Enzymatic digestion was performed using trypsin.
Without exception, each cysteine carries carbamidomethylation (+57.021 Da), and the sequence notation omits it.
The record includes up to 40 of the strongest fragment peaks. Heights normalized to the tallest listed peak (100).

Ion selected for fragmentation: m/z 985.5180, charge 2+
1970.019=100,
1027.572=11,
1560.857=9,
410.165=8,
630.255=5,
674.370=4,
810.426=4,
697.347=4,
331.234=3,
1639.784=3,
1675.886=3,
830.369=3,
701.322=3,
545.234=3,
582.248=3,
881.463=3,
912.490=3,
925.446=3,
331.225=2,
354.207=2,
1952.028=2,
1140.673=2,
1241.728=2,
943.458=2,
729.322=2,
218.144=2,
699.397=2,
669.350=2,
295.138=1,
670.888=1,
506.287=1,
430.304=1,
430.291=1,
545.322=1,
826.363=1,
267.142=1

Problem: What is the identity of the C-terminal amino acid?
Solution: Lysine (K)

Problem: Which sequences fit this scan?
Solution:
1. FFDYGVTLPQKEDVIAK | confident, 99%

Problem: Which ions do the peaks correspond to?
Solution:
ion	m/z
y3 +IAK	331.23
y4 +V	430.30
y5 +D	545.32
y6 +E	674.37
y9 +PQK	1027.57
y10 +L	1140.67
y11 +T	1241.73
y12++ +V	670.89
y13++ +G	699.40
y14 +Y	1560.86
y15 +D	1675.89
b3 +FFD	410.17
b5 +YG	630.26
b6 +V	729.32
b7 +T	830.37
b8 +L	943.46
b14	1639.78
b8-H2O	925.45
a6	701.32
precursor	1970.02
internal-PQKEDV	697.35

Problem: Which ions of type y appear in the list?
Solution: y3, y4, y5, y6, y9, y10, y11, y12, y13, y14 and y15.